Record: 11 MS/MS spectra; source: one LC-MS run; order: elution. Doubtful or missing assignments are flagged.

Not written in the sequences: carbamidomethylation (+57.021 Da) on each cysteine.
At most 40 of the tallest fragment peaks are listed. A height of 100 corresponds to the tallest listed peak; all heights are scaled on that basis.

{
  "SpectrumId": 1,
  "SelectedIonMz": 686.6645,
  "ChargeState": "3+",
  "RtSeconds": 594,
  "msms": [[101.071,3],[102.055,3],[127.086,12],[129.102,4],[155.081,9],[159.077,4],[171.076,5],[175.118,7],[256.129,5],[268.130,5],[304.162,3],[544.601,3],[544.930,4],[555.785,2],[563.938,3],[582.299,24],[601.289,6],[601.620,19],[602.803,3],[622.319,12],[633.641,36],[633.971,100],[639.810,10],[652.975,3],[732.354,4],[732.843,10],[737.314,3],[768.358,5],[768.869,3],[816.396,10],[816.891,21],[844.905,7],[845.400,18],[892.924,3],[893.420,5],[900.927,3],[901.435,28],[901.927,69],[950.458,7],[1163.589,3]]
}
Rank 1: no reliable match
Neutral mass: 2056.972 Da

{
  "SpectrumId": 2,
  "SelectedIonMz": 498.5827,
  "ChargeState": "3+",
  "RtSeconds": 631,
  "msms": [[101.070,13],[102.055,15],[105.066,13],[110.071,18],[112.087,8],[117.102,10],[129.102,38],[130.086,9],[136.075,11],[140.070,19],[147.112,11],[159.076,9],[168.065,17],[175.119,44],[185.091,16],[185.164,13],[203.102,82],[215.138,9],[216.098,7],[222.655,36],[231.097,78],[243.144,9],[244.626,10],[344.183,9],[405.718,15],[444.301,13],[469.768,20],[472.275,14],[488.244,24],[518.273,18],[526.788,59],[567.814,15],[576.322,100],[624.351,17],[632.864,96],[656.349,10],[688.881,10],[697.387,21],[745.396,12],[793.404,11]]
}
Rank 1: no reliable match
Neutral mass: 1492.726 Da

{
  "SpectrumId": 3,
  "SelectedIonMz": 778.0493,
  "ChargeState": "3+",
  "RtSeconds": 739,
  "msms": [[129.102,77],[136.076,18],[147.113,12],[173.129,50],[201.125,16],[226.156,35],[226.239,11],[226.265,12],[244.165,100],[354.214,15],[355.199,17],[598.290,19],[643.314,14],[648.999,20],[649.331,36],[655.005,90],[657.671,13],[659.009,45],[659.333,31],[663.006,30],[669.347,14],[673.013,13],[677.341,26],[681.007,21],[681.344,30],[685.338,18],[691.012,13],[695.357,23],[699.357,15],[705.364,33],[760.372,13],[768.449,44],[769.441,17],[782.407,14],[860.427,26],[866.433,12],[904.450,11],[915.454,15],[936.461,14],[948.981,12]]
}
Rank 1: unidentified
Neutral mass: 2331.126 Da

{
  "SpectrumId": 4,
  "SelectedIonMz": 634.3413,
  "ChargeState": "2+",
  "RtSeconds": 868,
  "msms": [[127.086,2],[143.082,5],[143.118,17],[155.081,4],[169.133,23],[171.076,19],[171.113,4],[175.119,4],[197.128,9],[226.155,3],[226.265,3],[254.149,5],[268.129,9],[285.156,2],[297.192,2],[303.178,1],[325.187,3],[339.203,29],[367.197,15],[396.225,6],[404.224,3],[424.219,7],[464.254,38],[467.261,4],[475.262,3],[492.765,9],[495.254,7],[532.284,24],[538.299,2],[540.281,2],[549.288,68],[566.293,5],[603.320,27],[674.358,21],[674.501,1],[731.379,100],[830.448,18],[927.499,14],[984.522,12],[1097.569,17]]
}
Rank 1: unassigned
Neutral mass: 1266.668 Da

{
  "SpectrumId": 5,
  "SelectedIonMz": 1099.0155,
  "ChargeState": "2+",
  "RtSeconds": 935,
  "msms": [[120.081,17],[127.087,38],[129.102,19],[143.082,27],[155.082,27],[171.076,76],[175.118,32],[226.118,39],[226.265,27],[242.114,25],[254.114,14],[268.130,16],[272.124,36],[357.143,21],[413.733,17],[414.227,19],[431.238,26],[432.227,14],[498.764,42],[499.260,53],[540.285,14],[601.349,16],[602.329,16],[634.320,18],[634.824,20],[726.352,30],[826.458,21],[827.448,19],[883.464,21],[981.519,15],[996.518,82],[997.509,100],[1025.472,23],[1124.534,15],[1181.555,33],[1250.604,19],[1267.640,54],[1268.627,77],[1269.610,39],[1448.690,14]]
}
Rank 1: unidentified
Neutral mass: 2196.016 Da

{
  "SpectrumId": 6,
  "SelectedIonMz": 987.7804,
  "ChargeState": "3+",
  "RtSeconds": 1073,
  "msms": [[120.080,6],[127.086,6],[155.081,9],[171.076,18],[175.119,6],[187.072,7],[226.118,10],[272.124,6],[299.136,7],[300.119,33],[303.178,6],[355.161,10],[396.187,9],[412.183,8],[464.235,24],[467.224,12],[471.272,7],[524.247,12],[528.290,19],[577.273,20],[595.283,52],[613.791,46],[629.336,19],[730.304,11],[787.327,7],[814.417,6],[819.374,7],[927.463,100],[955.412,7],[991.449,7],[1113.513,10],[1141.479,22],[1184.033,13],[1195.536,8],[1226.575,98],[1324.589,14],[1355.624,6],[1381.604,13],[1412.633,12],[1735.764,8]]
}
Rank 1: unassigned
Neutral mass: 2960.319 Da

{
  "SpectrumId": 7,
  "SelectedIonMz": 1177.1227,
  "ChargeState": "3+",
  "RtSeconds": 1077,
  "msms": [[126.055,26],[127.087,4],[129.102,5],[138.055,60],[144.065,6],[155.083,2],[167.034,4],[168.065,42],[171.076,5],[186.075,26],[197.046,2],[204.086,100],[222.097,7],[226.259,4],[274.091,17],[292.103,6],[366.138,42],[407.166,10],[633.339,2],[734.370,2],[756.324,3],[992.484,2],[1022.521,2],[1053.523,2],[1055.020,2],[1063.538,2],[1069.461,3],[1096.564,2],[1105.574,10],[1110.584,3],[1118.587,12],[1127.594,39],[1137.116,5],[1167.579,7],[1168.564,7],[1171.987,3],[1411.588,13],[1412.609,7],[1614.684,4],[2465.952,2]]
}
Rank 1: no peptide assigned
Neutral mass: 3528.346 Da

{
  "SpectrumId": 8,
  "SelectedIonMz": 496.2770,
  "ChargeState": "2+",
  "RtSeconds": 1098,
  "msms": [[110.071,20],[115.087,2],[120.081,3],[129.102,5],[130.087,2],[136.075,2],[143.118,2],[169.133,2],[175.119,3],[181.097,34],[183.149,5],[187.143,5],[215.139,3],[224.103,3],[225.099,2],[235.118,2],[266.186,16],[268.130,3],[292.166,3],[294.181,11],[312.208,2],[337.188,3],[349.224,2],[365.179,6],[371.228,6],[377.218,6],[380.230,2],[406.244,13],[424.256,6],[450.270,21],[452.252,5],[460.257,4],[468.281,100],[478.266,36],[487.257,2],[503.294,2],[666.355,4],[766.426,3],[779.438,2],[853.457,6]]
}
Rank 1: unknown
Neutral mass: 990.539 Da

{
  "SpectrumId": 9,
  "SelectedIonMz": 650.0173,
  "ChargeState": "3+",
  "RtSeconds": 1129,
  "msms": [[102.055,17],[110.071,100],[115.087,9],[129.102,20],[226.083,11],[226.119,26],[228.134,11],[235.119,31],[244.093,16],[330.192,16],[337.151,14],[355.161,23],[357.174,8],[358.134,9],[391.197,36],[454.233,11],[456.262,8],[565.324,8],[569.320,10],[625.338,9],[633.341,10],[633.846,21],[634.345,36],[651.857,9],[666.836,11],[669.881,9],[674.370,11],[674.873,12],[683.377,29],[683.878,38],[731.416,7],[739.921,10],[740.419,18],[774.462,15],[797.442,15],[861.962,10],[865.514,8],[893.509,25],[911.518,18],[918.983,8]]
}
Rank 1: unassigned
Neutral mass: 1947.030 Da

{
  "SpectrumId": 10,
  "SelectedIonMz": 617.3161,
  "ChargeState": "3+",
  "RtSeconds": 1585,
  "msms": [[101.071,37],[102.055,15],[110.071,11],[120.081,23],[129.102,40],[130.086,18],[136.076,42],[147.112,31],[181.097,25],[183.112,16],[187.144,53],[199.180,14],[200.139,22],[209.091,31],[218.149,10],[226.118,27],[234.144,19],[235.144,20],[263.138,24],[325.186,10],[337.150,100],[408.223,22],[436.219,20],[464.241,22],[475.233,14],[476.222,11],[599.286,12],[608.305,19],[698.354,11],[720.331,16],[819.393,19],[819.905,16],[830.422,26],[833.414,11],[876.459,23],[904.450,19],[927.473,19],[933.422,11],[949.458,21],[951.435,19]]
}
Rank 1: unidentified
Neutral mass: 1848.926 Da

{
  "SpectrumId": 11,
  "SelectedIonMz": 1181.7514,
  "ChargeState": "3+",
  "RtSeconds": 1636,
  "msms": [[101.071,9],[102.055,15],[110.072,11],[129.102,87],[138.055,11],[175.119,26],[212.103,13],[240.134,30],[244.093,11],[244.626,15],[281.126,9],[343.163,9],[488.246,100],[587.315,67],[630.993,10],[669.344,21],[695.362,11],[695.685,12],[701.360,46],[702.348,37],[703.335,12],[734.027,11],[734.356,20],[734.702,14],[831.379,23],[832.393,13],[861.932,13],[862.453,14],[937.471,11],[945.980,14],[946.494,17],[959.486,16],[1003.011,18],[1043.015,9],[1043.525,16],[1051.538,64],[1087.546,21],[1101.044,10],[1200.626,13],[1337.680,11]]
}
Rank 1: not identified
Neutral mass: 3542.232 Da

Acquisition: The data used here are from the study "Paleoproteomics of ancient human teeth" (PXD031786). The sample originates from Homo sapiens. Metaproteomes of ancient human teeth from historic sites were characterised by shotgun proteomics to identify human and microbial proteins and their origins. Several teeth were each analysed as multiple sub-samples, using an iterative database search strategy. Sample conditions: material: ancient tooth. Digestion: trypsin. Run on Orbitrap Exploris 480.